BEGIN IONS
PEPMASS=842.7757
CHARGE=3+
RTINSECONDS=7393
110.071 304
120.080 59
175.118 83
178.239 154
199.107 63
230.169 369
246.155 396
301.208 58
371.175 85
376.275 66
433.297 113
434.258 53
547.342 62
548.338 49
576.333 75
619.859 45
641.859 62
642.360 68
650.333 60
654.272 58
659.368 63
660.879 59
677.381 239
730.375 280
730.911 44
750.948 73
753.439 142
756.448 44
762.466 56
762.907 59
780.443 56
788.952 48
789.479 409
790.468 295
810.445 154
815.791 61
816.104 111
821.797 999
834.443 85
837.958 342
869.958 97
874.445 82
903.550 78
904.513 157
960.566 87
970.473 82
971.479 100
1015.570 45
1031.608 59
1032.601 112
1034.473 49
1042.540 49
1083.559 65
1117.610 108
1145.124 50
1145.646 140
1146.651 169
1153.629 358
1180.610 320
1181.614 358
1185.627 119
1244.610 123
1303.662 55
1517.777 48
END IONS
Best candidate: [+229.1629]-AAGFTILGANHPIC[+57.0215]PVM[+15.9949]LGDAR (prob. 99%)
Modified residues: a TMT 6/10/11-plex tag on the N-terminus, carbamidomethylation on C14 and oxidation on M17 | Chemical formula: C108[13C]4H181N30[15N]O31S2 | Precursor error: -1.3 ppm | Intensity explained: 47% | Backbone bonds with an ion: 13 of 21 | Species: Felis catus | Precursor neutral mass: 2525.305 Da
Marked peaks:
110.07 H immonium
120.08 F immonium
175.12 y1
230.17 intact tag
246.16 y2
301.21 b1
371.18 internal-PIC[+57.0215]
548.34 a4
576.33 b4
641.86 b11++
642.36 b11++ M+1
659.37 b5-H2O
677.38 b5
762.47 a6
790.47 b6
810.45 y8-CH4SO
874.45 y8
903.55 b7
960.57 b8
970.47 y9-CH4SO
971.48 y9-CH4SO M+1
1031.61 b9
1034.47 y9
1083.56 y10-CH4SO
1145.65 b10
1146.65 b10 M+1
1180.61 y11-CH4SO
1181.61 y11-CH4SO M+1
1244.61 y11

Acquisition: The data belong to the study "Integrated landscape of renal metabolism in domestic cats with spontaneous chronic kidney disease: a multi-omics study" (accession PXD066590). Sample: Felis catus. The protease used was trypsin. MS used: Orbitrap Fusion Lumos.